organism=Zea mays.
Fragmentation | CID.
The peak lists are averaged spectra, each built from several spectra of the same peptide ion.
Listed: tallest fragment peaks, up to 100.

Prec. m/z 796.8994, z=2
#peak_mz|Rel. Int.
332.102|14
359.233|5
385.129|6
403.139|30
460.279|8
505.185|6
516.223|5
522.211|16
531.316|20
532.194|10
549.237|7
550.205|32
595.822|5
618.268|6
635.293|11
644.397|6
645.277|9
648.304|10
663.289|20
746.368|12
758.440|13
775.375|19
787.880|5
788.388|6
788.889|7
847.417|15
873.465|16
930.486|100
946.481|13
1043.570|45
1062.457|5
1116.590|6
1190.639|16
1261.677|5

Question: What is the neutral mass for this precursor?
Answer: 1591.784 Da, calculated as (m/z − 1.00728) × 2.

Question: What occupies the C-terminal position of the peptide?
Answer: R (arginine).

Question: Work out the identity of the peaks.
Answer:
y3 +AIR 359.23
y4 +T 460.28
y5 +A 531.32
y6 +I 644.40
y7 +N 758.44
y8 +D 873.47
y9 +G 930.49
y10 +L 1043.57
y11 +F 1190.64
y11(2+) 595.82
y12 +A 1261.68
b3 +SDE 332.10
b4 +A 403.14
b5 +F 550.21
b6 +L 663.29
b10 1062.46
b4-18 385.13
b5-18 532.19
b6-18 645.28
a5 522.21
a6 635.29
precursor-18(2+) 787.88
precursor-18(2+) M+1 788.39
precursor-18(2+) M+2 788.89

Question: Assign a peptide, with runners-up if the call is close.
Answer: SDEAFLGDNIATAIR (very high, 99%)

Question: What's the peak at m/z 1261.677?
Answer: The peak at m/z 1261.677 is the ion y12, which here means the last 12 residues (AFLGDNIATAIR), charge 1+.